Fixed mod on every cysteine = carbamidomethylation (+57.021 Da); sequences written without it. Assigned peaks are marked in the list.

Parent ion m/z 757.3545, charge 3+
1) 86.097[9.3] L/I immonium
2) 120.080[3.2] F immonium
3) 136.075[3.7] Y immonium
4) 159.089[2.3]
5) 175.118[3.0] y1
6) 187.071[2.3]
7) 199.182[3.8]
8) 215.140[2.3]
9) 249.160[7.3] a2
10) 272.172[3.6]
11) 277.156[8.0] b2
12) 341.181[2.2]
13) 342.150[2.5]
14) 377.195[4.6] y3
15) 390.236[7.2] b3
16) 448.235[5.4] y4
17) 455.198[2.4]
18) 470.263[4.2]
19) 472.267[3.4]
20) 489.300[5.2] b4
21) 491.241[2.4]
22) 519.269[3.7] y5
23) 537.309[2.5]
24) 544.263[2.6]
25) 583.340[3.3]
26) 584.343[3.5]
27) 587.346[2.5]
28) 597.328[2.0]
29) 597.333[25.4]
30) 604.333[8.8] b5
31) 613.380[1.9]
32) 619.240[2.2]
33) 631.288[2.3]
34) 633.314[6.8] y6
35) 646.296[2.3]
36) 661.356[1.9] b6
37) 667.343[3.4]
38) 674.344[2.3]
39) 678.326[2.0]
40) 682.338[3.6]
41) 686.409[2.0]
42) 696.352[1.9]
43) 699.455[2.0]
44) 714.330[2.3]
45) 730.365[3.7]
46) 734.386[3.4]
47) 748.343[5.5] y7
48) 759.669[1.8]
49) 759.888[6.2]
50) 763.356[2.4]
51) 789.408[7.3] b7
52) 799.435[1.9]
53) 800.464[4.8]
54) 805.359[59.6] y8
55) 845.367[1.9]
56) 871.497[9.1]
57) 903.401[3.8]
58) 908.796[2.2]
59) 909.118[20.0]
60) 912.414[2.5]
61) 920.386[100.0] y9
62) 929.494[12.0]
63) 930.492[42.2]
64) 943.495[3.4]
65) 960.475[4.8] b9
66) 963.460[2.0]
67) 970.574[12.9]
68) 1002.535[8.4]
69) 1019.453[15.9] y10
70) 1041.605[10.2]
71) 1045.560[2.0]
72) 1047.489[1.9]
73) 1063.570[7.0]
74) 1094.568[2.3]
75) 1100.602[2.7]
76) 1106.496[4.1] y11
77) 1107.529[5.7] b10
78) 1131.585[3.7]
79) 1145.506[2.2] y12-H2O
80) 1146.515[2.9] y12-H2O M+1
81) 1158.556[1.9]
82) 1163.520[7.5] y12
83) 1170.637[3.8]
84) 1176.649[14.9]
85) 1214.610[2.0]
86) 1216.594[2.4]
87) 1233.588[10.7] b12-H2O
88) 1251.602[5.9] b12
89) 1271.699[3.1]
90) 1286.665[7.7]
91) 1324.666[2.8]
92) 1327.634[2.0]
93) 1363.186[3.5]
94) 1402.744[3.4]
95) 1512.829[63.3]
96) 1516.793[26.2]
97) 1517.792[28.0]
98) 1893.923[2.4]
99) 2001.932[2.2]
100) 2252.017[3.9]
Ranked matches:
  YLLVDGQGNFGSVDGDNAAAMR: 0.99
Mods: none
Calculated monoisotopic mass: 2269.0433 Da
Precursor mass error: -0.7 ppm
Intensity explained: 41%
Bond coverage: 18 of 21
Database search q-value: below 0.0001
Precursor neutral mass: 2269.042 Da
Residues the ladder does not order: Y1-L2, G8-N9, A20-M21

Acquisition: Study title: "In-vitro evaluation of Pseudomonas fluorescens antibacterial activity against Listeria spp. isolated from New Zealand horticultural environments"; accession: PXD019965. Sampled organism(s): Pseudomonas fluorescens. Recorded for this sample: material: cells; medium: BHI broth; time: 24 h growth; extract: whole-cell lysate, tryptic digest. Proteins were digested with trypsin. The instrument used was TripleTOF 6600.